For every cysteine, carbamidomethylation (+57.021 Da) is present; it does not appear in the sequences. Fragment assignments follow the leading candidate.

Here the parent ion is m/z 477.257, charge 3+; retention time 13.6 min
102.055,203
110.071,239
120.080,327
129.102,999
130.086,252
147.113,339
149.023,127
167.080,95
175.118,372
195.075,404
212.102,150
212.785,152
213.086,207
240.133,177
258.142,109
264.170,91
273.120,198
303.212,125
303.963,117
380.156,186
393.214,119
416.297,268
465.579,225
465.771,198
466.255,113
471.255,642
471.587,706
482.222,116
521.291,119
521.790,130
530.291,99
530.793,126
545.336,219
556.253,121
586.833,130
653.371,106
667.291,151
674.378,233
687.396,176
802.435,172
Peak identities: {"102.06": "imm E", "175.12": "y1", "240.13": "internal EK-H2O", "258.14": "internal EK", "264.17": "y4-H2O(2+)", "303.21": "y2", "393.21": "y6-NH3(2+)", "416.30": "y3", "465.77": "y7(2+)", "471.26": "p-H2O(3+)", "471.59": "p-NH3(3+)", "482.22": "b4-H2O", "521.29": "y8-H2O(2+)", "521.79": "y8-H2O(2+) isotope", "530.29": "y8(2+)", "530.79": "y8(2+) isotope", "545.34": "y4", "586.83": "y9(2+)", "674.38": "y5", "802.44": "y6"}
Interpretation: QELEKQEELKR [99%]
Calculated mass: 1428.7573 Da | Share of listed intensity explained: 48% | Bonds covered: 9 of 10 | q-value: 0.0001 | Protein match: Cullin-associated NEDD8-dissociated protein 2 (Cand2, Q6ZQ73) | Taxon: Mus musculus | Precursor neutral mass: 1428.749 Da | Stretches of unproven order: Q1-E2

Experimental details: The biological material was derived from Mus musculus. The protease here was trypsin. MS2 spectra: HCD, acquired on Q Exactive HF.